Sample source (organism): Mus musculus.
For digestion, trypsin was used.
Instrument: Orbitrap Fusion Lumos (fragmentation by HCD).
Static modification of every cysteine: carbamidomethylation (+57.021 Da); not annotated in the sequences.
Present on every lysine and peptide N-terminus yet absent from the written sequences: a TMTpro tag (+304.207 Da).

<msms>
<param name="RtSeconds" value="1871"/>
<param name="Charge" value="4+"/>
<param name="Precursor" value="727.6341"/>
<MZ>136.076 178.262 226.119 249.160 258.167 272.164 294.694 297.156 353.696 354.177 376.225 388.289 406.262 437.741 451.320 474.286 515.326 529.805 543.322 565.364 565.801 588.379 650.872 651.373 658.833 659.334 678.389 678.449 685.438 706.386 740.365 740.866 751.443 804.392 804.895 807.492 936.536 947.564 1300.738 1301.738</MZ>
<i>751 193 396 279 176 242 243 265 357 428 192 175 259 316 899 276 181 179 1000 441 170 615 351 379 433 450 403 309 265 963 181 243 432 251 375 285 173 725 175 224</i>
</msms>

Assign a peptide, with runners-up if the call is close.
1. THYPAQQGEYQPQQPVYHK, probability 99%

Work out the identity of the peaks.
451.320: y1+
588.379: y2+
294.694: y2++
751.443: y3+
376.225: y3++
947.564: y5+
474.286: y5++
1300.738: y8+
650.872: y8++
406.262: b1+
543.322: b2+
272.164: b2++
706.386: b3+
353.696: b3++
437.741: b5++
565.801: b7++
658.833: b9++
740.365: b10++
804.392: b11++
529.805: y6-NH3++
515.326: a2+
678.389: a3+
226.119: internal QP
297.156: internal PAQ
354.177: internal QPQ
136.076: Y immonium
651.373: y8++ 13C
659.334: b9++ 13C
740.866: b10++ 13C
804.895: b11++ 13C
1301.738: y8+ 13C